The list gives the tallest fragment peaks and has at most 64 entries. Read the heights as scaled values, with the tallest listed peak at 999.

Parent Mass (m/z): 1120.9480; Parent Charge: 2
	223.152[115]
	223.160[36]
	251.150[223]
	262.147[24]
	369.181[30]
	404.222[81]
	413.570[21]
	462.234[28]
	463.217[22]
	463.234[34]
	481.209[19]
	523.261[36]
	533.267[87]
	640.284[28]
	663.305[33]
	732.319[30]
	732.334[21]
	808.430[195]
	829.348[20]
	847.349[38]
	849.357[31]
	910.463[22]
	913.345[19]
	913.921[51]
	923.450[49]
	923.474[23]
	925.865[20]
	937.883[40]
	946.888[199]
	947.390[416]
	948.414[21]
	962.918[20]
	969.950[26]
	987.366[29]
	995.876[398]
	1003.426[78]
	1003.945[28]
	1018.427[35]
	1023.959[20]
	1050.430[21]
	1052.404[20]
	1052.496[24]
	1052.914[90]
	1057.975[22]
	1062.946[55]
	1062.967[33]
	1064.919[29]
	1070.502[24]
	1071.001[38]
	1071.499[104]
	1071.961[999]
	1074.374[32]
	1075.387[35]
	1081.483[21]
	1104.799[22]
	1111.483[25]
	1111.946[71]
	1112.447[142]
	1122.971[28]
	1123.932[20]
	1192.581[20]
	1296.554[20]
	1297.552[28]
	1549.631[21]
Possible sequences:
1. HLPDAES(+79.97)DEDEDFKEQTR [99%]
Explained intensity: 73%; Backbone bonds with an ion: 11 of 17; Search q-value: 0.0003; Protein match: Septin-2 (SEPTIN2, Q15019); Measured neutral mass: 2239.881 Da; Specificity: one end was not made by the enzyme; Order taken from the database: P3-D4, A5-E6, S7-D8, F13-K14, Q16-R18
Interpreted peaks: 404.222 is y3 | 533.267 is y4 | 808.430 is y6 | 923.450 is y7 | 1052.496 is y8 | 1296.554 is y10 | 995.876 is y16(2+) | 1052.404 is y17(2+) | 251.150 is b2 | 463.234 is b4 | 663.305 is b6 | 1074.374 is b9 | 640.284 is y10-NH3(2+) | 946.888 is y16-H3PO4(2+) | 987.366 is y16-NH3(2+) | 1003.426 is y17-H3PO4(2+) | 732.334 is b7-H3PO4 | 847.349 is b8-H3PO4 | 223.152 is a2 | 1071.961 is precursor-H3PO4(2+) | 1111.946 is precursor-H2O(2+) | 1112.447 is precursor-NH3(2+) | 947.390 is y16-H3PO4(2+) M+1 | 1297.552 is y10 M+1

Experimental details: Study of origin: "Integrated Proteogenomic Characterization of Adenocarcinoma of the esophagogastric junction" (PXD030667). Sample: Homo sapiens. Tissue ground in liquid nitrogen, Triton X-100 lysis, TCA precipitation, trypsin digestion; IMAC phosphopeptide enrichment for phosphoproteome; nanoElute nanoLC on 25 cm C18 column, timsTOF Pro in PASEF mode. The protease here was trypsin.